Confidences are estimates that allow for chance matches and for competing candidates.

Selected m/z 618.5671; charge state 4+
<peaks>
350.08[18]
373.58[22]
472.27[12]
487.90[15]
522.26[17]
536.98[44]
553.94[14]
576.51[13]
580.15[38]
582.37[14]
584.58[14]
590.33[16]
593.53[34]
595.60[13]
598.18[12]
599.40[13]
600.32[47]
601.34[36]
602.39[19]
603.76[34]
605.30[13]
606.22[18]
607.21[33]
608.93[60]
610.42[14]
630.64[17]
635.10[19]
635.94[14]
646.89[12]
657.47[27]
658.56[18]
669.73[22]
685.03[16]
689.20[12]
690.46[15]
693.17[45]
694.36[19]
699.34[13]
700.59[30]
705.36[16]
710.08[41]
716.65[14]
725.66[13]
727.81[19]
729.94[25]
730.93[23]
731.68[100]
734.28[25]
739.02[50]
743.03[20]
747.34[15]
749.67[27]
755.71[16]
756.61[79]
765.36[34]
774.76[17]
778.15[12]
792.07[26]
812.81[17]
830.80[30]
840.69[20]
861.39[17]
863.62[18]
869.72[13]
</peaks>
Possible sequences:
#1 (cam)-RQNKDLMELQALIDSHFEAR (doubtful)
#2 RQNK(cam)DLMELQALIDSHFEAR (doubtful)
#3 RQNKD(cam)LMELQALIDSHFEAR (doubtful)
Measured neutral mass: 2470.239 Da
Matched peaks for the first candidate: y4 (522.26) | y7 (861.39) | y10++ (580.15) | y12++ (700.59) | y13++ (765.36) | b5 (699.34) | b8++ (536.98) | b9++ (593.53) | b10++ (657.47) | b11++ (693.17) | b12++ (749.67) | b14++ (863.62)

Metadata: Source organism: Mus musculus. The sample: strain: C57BL/6J; material: soleus muscle; treatment: hypergravity. The proteins had been digested by trypsin. Instrument used: LTQ Orbitrap Elite. Expect fragment mass errors of up to 0.5 m/z.